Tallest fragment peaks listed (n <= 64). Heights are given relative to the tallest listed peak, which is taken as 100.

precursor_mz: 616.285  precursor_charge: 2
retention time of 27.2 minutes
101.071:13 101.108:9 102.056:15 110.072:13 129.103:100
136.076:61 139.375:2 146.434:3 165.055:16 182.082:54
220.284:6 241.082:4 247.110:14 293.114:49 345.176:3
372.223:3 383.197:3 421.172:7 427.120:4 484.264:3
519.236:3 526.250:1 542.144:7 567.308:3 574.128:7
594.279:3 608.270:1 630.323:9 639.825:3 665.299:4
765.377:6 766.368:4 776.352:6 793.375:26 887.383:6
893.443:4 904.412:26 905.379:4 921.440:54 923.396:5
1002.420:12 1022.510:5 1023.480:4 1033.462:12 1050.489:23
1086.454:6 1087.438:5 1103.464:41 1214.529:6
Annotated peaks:
182.082 → y1 +Y
887.383 → y6
1002.420 → y7 +D
1103.464 → y8 +T
345.176 → b3 +KTD
630.323 → b5 +RE
793.375 → b6 +Y
921.440 → b7 +Q
1050.489 → b8 +E
293.114 → y2-H2O
421.172 → y3-H2O
1086.454 → y8-NH3
776.352 → b6-NH3
904.412 → b7-NH3
1033.462 → b8-NH3
101.108 → a1
893.443 → a7
101.071 → imm(Q)
102.056 → imm(E)
136.076 → imm(Y)
Candidate: KTDREYQEY
Match confidence: 99%
Mods: none
Chemical formula: C53H78N14O20
Monoisotopic mass: 1230.5517 Da
Matched intensity: 64%
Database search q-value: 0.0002
Measured neutral mass: 1230.555 Da

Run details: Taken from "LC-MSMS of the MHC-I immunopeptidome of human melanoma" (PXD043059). Source organism: Homo sapiens. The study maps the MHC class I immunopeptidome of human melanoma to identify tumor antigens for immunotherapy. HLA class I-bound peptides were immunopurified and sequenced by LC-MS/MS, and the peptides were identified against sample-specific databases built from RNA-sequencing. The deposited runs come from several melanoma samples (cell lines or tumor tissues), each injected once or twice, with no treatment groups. Prep note: protease digestion skipped. Instrument | orbitrap.